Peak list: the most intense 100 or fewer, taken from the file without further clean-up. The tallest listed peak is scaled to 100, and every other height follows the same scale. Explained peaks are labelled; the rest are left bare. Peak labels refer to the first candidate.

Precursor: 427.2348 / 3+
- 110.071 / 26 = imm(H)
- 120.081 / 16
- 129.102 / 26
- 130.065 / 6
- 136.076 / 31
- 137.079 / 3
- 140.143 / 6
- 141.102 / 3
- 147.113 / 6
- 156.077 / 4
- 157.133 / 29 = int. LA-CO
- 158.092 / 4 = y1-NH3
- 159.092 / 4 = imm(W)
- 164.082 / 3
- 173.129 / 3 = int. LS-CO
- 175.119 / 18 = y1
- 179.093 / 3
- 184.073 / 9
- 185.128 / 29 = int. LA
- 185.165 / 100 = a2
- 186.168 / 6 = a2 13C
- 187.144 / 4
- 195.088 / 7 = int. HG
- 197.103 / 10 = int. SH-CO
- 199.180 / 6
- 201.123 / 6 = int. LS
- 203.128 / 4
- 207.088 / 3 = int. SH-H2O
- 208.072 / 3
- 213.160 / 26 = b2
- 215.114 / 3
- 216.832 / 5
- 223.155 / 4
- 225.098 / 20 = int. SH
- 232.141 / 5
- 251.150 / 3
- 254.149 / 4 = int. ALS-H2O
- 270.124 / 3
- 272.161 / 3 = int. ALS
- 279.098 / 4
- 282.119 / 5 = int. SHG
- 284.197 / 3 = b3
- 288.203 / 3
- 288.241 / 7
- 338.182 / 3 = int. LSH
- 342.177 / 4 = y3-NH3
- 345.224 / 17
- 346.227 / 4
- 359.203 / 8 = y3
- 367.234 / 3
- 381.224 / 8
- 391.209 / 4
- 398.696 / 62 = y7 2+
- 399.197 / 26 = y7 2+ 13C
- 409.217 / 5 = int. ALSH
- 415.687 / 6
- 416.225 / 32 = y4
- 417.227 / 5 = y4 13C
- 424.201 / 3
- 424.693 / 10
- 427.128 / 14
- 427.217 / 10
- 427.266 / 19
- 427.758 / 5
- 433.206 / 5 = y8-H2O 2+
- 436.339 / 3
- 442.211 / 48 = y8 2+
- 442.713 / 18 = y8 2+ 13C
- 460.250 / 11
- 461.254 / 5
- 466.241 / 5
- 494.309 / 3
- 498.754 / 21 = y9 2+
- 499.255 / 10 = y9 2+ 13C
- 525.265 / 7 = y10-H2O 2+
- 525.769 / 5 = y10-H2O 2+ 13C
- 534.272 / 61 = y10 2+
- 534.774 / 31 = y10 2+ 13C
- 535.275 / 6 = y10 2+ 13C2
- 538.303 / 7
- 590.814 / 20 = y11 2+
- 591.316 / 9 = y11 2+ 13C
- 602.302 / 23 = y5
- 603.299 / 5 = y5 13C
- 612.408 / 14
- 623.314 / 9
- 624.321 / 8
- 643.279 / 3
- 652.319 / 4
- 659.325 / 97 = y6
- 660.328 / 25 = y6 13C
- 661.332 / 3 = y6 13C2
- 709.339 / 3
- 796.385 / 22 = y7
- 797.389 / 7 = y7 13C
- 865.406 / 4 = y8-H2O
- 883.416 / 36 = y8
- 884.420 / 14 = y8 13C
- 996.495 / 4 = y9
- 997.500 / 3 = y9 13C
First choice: VLALSHGWGPSR (99%)
Mods: none
Molecular formula: C58H90N18O15
Monoisotopic mass: 1278.6833 Da
Matched intensity: 73%
Cleavages seen: 10 of 11
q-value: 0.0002
Species: Phaffia rhodozyma
Observed mass: 1278.683 Da
Stretches of unproven order: P10-S11

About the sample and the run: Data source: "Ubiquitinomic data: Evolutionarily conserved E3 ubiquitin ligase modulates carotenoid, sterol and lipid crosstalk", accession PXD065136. Species: Phaffia rhodozyma. Experimental condition: strain: CBS 6938; material: cells; time: 12 h culture; extract: K-ε-GG ubiquitin remnant peptide enrichment. The proteins underwent trypsin digestion. Data were collected with HCD fragmentation on Q Exactive HF-X.